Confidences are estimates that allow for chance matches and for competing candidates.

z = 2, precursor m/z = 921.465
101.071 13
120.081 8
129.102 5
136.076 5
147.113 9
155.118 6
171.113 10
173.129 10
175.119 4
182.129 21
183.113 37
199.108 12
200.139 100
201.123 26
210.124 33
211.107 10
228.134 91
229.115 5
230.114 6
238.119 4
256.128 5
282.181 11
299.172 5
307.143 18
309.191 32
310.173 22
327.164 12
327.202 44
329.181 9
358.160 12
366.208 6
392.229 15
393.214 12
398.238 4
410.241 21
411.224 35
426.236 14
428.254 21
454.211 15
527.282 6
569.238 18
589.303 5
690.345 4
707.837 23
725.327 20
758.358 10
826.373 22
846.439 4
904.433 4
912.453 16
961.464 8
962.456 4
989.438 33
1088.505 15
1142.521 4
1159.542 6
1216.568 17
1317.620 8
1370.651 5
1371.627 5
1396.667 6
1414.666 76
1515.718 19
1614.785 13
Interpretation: QVVTPTGAVYTGVDFC[Carbamidomethyl]K, probability 0.90
Mods: carbamidomethylation on C16 | Chemical formula: C82H128N20O26S | Bonds covered: 14 of 16 | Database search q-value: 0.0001 | Residues whose order the peaks leave open: Q1-V2, G12-V13
Ions assigned:
mz,ion
101.071,a1
120.081,imm. F
129.102,y1-H2O
136.076,imm. Y
147.113,y1
171.113,AV internal
173.129,VT-CO internal
183.113,VT-H2O internal
199.108,TP internal
200.139,a2
201.123,VT internal
210.124,b2-H2O
211.107,b2-NH3
228.134,b2
230.114,TGA internal
238.119,PTG-H2O internal
256.128,PTG internal
307.143,y2
309.191,b3-H2O
310.173,b3-NH3
327.164,PTGA internal
327.202,b3
329.181,TGAV internal
410.241,b4-H2O
411.224,b4-NH3
426.236,PTGAV internal
428.254,b4
454.211,y3
569.238,y4
707.837,y13++
725.327,y6
758.358,y14++
826.373,y7
912.453,p-H2O++
989.438,y8
1088.505,y9
1142.521,y10-NH3
1159.542,y10
1216.568,y11
1317.620,y12
1396.667,y13-H2O
1414.666,y13
1515.718,y14
1614.785,y15

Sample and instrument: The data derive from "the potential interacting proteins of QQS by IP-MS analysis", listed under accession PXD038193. This one is from Arabidopsis thaliana. The sample: material: anthers; time: flower stage 12-15; genotype: wild type; extract: anti-FLAG immunoprecipitation. The protease here was trypsin. Instrument: LTQ, HCD.